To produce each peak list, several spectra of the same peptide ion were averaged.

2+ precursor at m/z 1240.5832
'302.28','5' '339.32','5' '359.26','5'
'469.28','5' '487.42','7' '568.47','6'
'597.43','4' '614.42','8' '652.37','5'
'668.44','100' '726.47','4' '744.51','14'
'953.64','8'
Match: AGTVWVNC(cam)YDVFDATIPFGGYK
Conf.: possible, 60%
Lower-ranked matches: anything else (possible, 40%)
Explained peaks:
a5 487.42
b6-NH3 597.43
b6 614.42
y6 668.44
y9 953.64

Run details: Biological source: Zea mays. The spectra were recorded with HCD fragmentation. Fragments were measured at unit resolution, so match them within 0.5 m/z.